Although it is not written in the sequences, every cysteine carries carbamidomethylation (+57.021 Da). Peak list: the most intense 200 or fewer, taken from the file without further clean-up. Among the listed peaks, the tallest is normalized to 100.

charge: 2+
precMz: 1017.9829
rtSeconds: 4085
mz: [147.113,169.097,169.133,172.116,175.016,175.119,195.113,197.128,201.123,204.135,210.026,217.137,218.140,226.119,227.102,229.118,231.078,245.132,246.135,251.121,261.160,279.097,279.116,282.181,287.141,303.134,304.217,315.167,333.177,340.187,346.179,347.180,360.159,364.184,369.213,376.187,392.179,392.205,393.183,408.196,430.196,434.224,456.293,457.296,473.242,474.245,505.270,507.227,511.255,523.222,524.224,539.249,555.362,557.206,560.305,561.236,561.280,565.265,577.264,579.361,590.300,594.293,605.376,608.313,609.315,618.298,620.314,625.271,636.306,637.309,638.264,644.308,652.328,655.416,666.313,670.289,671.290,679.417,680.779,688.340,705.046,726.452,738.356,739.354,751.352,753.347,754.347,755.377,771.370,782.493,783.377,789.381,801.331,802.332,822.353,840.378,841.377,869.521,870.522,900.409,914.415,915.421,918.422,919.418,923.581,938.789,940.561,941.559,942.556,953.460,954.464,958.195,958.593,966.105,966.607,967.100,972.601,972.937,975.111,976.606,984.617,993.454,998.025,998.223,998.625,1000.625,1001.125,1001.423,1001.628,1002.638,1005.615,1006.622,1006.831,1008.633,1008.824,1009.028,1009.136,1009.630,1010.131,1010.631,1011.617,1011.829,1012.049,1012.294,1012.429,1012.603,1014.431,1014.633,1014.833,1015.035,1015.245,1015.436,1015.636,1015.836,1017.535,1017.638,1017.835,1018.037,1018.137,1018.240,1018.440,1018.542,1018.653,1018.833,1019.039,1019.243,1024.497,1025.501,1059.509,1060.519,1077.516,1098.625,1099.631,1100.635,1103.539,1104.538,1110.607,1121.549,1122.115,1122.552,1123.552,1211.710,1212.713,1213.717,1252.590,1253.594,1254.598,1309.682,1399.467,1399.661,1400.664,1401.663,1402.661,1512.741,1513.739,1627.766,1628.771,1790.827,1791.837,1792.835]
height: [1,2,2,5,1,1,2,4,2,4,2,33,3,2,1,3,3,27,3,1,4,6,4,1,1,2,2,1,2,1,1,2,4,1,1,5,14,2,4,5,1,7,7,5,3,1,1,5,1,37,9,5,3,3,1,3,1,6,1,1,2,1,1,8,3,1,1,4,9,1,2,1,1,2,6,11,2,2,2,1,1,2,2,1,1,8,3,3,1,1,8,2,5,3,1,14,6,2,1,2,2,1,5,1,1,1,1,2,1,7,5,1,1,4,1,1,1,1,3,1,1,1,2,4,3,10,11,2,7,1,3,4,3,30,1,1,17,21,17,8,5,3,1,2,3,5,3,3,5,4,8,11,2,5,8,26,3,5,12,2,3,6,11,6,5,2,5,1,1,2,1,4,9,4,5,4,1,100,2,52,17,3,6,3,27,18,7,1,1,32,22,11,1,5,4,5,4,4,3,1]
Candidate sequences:
- MIYDIFMPALSSTMTEGK (almost certain, 99%)
Precursor error: +0.0 ppm
Matched intensity: 55%
Bonds covered: 16 of 17
Protein: Dihydrolipoamide acetyltransferase component of pyruvate dehydrogenase complex (odhB, P74510)
Residues: 1-18
Taxon: Synechocystis sp.
Fragment ions:
147.113 → y1+
169.097 → int. PA
201.123 → int. LS
204.135 → y2+
217.137 → a2+
218.140 → a2+ M+1
229.118 → int. DI
245.132 → b2+
246.135 → b2+ M+1
251.121 → int. FM-CO
261.160 → int. IF
279.097 → int. YD
279.116 → int. FM
282.181 → int. PAL
315.167 → y3-H2O+
333.177 → y3+
369.213 → int. PALS
376.187 → int. DIF
392.179 → int. IYD
393.183 → int. IYD M+1
408.196 → b3+
434.224 → y4+
507.227 → int. DIFM
523.222 → b4+
524.224 → b4+ M+1
539.249 → int. YDIF
561.280 → y11++
565.265 → y5+
608.313 → a5+
609.315 → a5+ M+1
618.298 → b5-H2O+
636.306 → b5+
637.309 → b5+ M+1
666.313 → y6+
753.347 → y7+
754.347 → y7+ M+1
755.377 → a6+
783.377 → b6+
840.378 → y8+
841.377 → y8+ M+1
914.415 → b7+
915.421 → b7+ M+1
953.460 → y9+
954.464 → y9+ M+1
993.454 → b8-H2O+
1024.497 → y10+
1025.501 → y10+ M+1
1103.539 → y11-H2O+
1104.538 → y11-H2O+ M+1
1121.549 → y11+
1122.552 → y11+ M+1
1123.552 → y11+ M+2
1252.590 → y12+
1253.594 → y12+ M+1
1254.598 → y12+ M+2
1399.661 → y13+
1400.664 → y13+ M+1
1401.663 → y13+ M+2
1402.661 → y13+ M+3
1512.741 → y14+
1513.739 → y14+ M+1
1627.766 → y15+
1628.771 → y15+ M+1
1790.827 → y16+
1791.837 → y16+ M+1
1792.835 → y16+ M+2
Apparently also in the isolation window: EFTTDDILSAASQVVPLAR (2+), giving y1+ 175.119, y4+ 456.293, y5+ 555.362, y7+ 782.493, b7+ 822.353, y8+ 869.521, y9+ 940.561, y11+ 1098.625, y12+ 1211.710

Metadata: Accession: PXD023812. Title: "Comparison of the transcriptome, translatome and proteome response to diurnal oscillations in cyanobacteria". Taxon: Synechocystis sp. PCC 6803 substr. GT-I. The protease here was trypsin. Fragment spectra were generated by HCD and measured on Q Exactive HF.